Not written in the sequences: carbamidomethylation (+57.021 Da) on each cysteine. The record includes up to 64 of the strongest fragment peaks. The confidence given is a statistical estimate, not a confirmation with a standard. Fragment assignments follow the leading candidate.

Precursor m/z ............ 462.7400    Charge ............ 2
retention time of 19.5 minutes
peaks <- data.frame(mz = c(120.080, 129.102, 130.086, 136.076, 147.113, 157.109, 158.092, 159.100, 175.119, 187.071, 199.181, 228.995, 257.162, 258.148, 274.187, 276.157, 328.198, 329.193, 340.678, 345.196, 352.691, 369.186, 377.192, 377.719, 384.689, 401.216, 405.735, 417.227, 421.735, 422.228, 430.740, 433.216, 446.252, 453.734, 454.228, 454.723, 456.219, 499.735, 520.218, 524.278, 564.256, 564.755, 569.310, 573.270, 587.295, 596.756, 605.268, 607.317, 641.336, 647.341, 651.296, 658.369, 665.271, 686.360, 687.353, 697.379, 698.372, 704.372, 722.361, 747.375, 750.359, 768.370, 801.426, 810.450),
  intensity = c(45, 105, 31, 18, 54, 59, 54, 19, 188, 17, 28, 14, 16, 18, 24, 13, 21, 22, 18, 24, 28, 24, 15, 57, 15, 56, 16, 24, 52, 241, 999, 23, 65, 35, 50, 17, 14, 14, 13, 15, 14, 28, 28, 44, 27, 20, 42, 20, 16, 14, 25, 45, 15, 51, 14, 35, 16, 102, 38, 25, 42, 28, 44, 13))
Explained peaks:
  136.076 imm. Y
  157.109 y1-H2O
  158.092 y1-NH3
  175.119 y1
  257.162 y2-NH3
  274.187 y2
  352.691 y6-CH4SO++
  384.689 y6++
  430.740 parent-CH4SO++
  453.734 parent-H2O++
  454.228 parent-NH3++
  524.278 y4
  564.256 b4
  587.295 b5-CH4SO
  607.317 y5-CH4SO
  651.296 b5
  686.360 b6-CH4SO
  704.372 y6-CH4SO
  722.361 a6
  750.359 b6
  768.370 y6
Best candidate: RPM(+15.99)YSVR
Chance of being right: 0.99
Share of listed intensity explained: 56% | Backbone bonds with an ion: 5 of 6 | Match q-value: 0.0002 | Measured neutral mass: 923.465 Da | Stretches of unproven order: P2-M3

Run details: Conditions of this sample: organism: Metallosphaera javensis and Candidatus Micrarchaeota ARM-1; material: whole cells; treatment: co-culture with symbiont ARM-1. The protease used was trypsin. The peptide ions were fragmented by HCD; the mass spectrometer was Orbitrap Exploris 480.